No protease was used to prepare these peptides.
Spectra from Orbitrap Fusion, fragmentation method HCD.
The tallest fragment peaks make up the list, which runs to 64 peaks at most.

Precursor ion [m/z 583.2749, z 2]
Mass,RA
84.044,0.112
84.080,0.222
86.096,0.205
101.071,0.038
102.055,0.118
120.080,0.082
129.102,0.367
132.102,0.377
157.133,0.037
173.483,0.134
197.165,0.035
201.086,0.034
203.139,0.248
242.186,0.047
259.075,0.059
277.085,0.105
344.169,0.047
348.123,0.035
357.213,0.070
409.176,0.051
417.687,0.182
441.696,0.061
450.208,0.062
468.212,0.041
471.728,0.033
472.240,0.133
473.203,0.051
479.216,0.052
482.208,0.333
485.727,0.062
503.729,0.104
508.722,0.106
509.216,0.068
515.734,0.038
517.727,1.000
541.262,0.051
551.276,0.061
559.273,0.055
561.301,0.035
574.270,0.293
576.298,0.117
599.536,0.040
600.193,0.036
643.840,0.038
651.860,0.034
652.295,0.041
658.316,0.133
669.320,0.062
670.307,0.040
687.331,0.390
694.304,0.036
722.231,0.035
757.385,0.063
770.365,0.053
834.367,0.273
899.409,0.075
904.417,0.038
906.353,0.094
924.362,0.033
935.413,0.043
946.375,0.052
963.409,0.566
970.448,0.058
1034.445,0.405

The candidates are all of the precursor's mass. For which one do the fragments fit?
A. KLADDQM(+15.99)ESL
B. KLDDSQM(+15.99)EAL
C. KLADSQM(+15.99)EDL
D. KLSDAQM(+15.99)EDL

The answer is B, KLDDSQM(+15.99)EAL.

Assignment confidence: 99%
Labelled peaks: 84.04 immonium E-H2O | 84.08 immonium K-NH3 | 86.10 immonium L/I | 101.07 immonium Q | 102.06 immonium E | 132.10 y1 | 201.09 internal EA | 203.14 y2 | 242.19 b2 | 259.08 internal M(+15.99)E-H2O | 277.09 internal M(+15.99)E | 344.17 b6++ | 348.12 internal M(+15.99)EA | 357.21 b3 | 409.18 b7-NH3++ | 417.69 b7++ | 472.24 b4 | 473.20 b8-H2O++ | 479.22 y4 | 482.21 b8++ | 508.72 b9-H2O++ | 509.22 b9-NH3++ | 517.73 b9++ | 541.26 b5-H2O | 551.28 precursor-CH4SO++ | 559.27 b5 | 574.27 precursor-H2O++ | 669.32 b6-H2O | 670.31 b6-NH3 | 687.33 b6 | 694.30 y6 | 770.37 b7-CH4SO | 834.37 b7 | 899.41 b8-CH4SO | 906.35 y8-H2O | 924.36 y8 | 935.41 a8 | 946.38 b8-NH3 | 963.41 b8 | 970.45 b9-CH4SO | 1034.45 b9